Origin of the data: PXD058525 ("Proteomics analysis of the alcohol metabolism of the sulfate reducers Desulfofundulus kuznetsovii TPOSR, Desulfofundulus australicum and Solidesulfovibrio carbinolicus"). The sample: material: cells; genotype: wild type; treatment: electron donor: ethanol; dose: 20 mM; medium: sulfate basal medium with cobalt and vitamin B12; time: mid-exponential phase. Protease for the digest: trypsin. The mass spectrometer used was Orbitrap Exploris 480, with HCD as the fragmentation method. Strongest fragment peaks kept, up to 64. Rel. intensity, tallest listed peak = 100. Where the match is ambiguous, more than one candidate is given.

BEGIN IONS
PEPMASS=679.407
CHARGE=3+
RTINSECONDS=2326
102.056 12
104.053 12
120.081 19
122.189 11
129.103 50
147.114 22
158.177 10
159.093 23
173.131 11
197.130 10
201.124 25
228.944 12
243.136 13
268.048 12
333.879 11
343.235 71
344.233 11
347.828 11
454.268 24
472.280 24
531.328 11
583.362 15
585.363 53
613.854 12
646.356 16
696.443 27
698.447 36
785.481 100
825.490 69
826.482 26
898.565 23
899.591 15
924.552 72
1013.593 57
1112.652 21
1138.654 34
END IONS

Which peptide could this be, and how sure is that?
KVGIGQLEVVDLSILEPVK
Est. probability: 99%
Next best: n/a

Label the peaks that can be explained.
102.056 (E immonium); 129.103 (y1-H2O); 147.114 (y1); 173.131 (int LS-CO); 197.130 (int PV); 201.124 (int LS); 243.136 (int LE); 343.235 (y3); 454.268 (y4-H2O); 472.280 (y4); 583.362 (b6); 585.363 (y5); 696.443 (b7); 698.447 (y6); 785.481 (y7); 825.490 (b8); 898.565 (y8); 924.552 (b9); 1013.593 (y9); 1112.652 (y10); 1138.654 (b11)

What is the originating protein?
inorganic diphosphatase (C3Y92_11915, A0A4P6HRG7, Solidesulfovibrio carbinolicus), residues 212 to 230.

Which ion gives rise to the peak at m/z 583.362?
m/z: 583.362 | Ion: b6 | Description: the first 6 residues (KVGIGQ), charge 1+

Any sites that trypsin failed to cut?
Total missed: 1 (after K1).